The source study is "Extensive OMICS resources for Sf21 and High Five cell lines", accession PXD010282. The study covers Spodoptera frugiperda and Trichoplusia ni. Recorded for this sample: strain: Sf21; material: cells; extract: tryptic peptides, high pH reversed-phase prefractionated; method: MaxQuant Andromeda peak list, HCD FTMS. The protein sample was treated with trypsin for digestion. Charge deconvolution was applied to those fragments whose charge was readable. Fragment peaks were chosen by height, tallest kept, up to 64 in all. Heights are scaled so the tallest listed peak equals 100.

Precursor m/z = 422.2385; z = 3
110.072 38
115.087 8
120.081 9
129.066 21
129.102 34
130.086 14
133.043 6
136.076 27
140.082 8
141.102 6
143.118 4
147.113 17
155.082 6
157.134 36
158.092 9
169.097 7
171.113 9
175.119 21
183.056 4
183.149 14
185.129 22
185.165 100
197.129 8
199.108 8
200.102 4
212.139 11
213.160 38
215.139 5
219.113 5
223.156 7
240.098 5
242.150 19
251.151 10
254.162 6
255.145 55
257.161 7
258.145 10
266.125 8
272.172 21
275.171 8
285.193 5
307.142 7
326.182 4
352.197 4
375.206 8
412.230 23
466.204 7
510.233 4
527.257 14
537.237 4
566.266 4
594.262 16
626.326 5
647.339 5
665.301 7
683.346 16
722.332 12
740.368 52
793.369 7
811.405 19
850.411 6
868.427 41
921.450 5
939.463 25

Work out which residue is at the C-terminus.
K, lysine.

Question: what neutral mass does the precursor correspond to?
M = (m/z − 1.00728) × 3 = 1263.694 Da.

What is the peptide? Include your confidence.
{"IVLAGAGGVDHQK": "99%"}

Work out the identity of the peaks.
147.113 is y1; 275.171 is y2; 412.230 is y3; 527.257 is y4; 626.326 is y5; 683.346 is y6; 740.368 is y7; 811.405 is y8; 868.427 is y9; 939.463 is y10; 213.160 is b2; 129.102 is y1-H2O; 130.086 is y1-NH3; 257.161 is y2-H2O; 258.145 is y2-NH3; 510.233 is y4-NH3; 850.411 is y9-H2O; 921.450 is y10-H2O; 185.165 is a2; 129.066 is int(AG); 157.134 is int(LA-CO); 185.129 is int(LA); 200.102 is int(AGA); 242.150 is int(LAG); 266.125 is int(HQ); 110.072 is imm H